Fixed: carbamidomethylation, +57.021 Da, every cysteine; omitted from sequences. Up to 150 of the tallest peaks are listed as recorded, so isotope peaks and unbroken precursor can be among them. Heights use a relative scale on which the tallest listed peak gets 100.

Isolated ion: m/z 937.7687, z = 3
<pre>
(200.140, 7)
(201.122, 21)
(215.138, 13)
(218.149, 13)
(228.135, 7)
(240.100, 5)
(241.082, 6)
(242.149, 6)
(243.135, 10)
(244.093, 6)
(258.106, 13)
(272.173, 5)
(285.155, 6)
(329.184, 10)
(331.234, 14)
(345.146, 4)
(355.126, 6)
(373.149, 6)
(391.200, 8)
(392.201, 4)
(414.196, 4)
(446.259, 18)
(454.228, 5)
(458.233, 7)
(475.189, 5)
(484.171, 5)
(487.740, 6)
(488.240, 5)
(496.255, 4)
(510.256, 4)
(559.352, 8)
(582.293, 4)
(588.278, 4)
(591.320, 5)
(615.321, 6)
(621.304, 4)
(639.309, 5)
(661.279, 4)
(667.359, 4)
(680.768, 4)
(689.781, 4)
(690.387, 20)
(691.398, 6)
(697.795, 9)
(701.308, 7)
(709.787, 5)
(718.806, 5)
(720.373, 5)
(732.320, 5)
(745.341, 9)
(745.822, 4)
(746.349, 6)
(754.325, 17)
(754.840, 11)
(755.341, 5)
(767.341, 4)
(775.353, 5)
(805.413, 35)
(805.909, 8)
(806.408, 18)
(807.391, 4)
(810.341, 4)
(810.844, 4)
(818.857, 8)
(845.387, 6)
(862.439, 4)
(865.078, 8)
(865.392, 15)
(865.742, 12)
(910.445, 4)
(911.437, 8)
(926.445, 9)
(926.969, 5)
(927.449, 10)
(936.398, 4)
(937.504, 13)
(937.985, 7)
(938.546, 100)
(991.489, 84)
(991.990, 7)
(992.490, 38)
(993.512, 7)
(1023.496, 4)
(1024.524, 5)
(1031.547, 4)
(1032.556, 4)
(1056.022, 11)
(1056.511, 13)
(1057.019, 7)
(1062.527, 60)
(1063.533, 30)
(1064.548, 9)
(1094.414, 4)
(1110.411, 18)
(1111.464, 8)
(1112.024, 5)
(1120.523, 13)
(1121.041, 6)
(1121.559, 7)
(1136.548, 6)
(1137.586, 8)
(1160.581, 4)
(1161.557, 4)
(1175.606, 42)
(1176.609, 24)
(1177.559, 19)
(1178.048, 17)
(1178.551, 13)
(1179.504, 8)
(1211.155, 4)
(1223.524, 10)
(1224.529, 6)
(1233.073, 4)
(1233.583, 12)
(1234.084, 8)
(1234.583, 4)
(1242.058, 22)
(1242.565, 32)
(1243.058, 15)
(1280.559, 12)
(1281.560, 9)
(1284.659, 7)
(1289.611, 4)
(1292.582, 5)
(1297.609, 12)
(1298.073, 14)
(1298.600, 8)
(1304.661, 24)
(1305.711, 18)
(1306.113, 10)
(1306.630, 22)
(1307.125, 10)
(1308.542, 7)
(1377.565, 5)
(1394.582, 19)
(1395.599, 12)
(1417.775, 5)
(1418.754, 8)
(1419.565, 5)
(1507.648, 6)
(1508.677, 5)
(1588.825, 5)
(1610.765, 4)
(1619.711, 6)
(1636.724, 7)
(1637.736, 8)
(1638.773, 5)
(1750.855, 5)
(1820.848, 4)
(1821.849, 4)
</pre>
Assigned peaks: y8 at 991.489 | y9 at 1062.527 | y10 at 1175.606 | y8 13C at 992.490 | y7 at 805.413 | y21 2+ 13C at 1242.565 | y9 13C at 1063.533 | y11 at 1304.661 | y10 13C at 1176.609 | y21 2+ at 1242.058 | b2 at 201.122 | y6 at 690.387 | b12 at 1394.582 | y20 2+ at 1177.559 | y4 at 446.259 | b9 at 1110.411 | y21 2+ 13C2 at 1243.058 | y3 at 331.234 | y2 at 218.149 | int LE-CO at 215.138 | y19 2+ at 1120.523 | y22-NH3 2+ at 1297.609 | y18 2+ at 1056.022 | int LE at 243.135 | y22 2+ at 1306.113 | b10 at 1223.524 | b3 at 329.184 | b14 13C at 1637.736 | y5 at 559.352 | b6 at 701.308 | y2-H2O at 200.140 | int NL at 228.135 | b4 at 458.233 | b14 at 1636.724 | b13 at 1507.648 | y8-NH3 2+ at 487.740 | b10 13C at 1224.529 | int LQ at 242.149 | int EN at 244.093 | int AWD at 373.149 | int IGN at 285.155 | int DMLD at 475.189 | y19-NH3 2+ at 1112.024 | y16 2+ at 926.969 | y8-NH3 2+ 13C at 488.240 | b12-NH3 at 1377.565 | y14 at 1588.825 | b16 at 1820.848 | y21-H2O 2+ at 1233.073 | b16 13C at 1821.849 | y8 2+ at 496.255
Candidate: SLQENEEEEIGNLELAWDMLDLAK with a sodium ion in place of a proton (+21.982 Da) (unlocalised) - 0.90
Protein match: Nuclear autoantigenic sperm protein (Nasp, A0A8C2QDE0)
Taxon: Cricetulus griseus
Neutral mass: 2810.284 Da

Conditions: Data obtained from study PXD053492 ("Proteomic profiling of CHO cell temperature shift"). The sample was prepared from Cricetulus griseus. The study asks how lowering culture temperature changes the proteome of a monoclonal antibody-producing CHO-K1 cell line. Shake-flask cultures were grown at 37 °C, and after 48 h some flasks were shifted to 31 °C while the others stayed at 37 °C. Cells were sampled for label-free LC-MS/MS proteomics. Conditions of this sample: strain: CHO-K1 (monoclonal antibody producing); material: cells; medium: SFM-II; treatment: 37 °C (no shift). The peptides result from digestion with trypsin. Spectra were acquired by HCD fragmentation; the instrument was Orbitrap Eclipse.